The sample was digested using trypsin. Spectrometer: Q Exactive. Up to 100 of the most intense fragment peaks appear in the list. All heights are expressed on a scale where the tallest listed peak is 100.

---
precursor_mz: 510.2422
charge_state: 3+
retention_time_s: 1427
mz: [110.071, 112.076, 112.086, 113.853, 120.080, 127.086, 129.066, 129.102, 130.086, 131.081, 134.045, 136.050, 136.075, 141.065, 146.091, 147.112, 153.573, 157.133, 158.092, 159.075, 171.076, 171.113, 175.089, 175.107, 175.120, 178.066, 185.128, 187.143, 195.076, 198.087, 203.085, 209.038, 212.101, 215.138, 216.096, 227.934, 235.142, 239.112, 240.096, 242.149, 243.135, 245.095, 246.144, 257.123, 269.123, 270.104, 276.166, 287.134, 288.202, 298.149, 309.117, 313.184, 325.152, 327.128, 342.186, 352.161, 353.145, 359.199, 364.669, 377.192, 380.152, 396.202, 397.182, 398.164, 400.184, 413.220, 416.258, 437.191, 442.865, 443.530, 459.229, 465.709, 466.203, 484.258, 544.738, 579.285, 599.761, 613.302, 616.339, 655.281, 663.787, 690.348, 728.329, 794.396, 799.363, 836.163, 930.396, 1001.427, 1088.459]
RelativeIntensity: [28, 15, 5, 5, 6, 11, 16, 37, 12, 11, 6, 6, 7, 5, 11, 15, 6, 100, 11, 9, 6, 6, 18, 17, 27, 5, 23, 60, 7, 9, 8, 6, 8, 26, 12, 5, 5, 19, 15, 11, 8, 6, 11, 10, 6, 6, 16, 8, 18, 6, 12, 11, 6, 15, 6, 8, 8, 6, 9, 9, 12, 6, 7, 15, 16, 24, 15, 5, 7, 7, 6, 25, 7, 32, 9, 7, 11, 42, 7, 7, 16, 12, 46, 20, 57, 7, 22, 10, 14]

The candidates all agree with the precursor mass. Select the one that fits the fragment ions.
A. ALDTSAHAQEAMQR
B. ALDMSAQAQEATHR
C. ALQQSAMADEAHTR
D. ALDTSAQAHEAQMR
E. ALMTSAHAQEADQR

Final answer: C, ALQQSAMADEAHTR. Matched b and y ions per candidate: 2 for A, 5 for B, 16 for C, 2 for D and 2 for E.

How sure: 99%
Identified fragments: y1 +R at 175.120; y2 +T at 276.166; y3 +H at 413.220; y4 +A at 484.258; y5 +E at 613.302; y6 +D at 728.329; y6^2 at 364.669; y7 +A at 799.363; y7^2 at 400.184; y8 +M at 930.396; y8^2 at 465.709; y9 +A at 1001.427; y10 +S at 1088.459; y10^2 at 544.738; b2 +AL at 185.128; b3 +Q at 313.184; y1-NH3 at 158.092; y3-NH3 at 396.202; y5-H2O^2 at 298.149; y11-H2O^2 at 599.761; y12-H2O^2 at 663.787; a2 at 157.133; int(SA-CO) at 131.081; int(SA-H2O) at 141.065; int(SA) at 159.075; int(AM-CO) at 175.089; int(QS-H2O) at 198.087; int(AM) at 203.085; int(QS) at 216.096; int(HT) at 239.112; int(LQ) at 242.149; int(QQ) at 257.123; int(QSA-H2O) at 269.123; int(QSA) at 287.134; Imm-H at 110.071; Imm-R-NH3 at 112.086